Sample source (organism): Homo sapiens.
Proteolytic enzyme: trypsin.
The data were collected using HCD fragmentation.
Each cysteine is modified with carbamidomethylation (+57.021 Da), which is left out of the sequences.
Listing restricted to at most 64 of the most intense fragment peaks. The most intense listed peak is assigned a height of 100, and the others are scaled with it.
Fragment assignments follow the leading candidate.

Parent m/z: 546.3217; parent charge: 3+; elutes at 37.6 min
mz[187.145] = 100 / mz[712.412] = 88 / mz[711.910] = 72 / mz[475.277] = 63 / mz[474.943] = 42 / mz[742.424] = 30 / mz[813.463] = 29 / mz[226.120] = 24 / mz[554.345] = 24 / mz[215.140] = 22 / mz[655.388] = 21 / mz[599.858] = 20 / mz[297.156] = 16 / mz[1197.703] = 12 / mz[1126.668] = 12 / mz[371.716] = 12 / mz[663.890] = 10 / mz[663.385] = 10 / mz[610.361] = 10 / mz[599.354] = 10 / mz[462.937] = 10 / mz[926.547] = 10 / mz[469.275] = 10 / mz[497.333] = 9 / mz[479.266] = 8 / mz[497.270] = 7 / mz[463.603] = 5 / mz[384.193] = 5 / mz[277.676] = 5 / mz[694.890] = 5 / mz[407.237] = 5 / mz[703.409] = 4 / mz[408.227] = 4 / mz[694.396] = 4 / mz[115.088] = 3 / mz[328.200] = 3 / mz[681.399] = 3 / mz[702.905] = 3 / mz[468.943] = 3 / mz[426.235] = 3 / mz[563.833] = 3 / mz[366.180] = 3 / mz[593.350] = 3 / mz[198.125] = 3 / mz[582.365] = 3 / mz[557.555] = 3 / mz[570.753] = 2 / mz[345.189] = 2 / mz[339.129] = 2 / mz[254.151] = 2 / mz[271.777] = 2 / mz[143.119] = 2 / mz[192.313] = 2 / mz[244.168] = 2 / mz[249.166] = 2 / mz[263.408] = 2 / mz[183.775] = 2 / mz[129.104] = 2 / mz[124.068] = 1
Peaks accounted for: 129.10 y1-H2O; 187.15 a2; 198.13 PQ-CO internal; 215.14 b2; 226.12 PQ internal; 244.17 y2; 249.17 y4^2; 277.68 y5^2; 297.16 PQA internal; 328.20 y6^2; 371.72 y7^2; 384.19 PQAS internal; 407.24 y8^2; 474.94 y14^3; 475.28 y14^3 M+1; 554.35 y5; 563.83 y11^2; 599.35 y12^2; 610.36 PQASLL internal; 655.39 y6; 663.39 y13^2; 663.89 y13^2 M+1; 702.91 y14-H2O^2; 703.41 y14-H2O^2 M+1; 711.91 y14^2; 712.41 y14^2 M+1; 742.42 y7; 813.46 y8; 926.55 y9; 1126.67 y11; 1197.70 y12
Suggested sequence: TLPQASLLASTGPRPK (confident, 99%)
Modified residues: none
Molecular formula: C72H125N21O22
Precursor mass error: +7.6 ppm
Matched intensity: 84%
Bond coverage: 11 of 15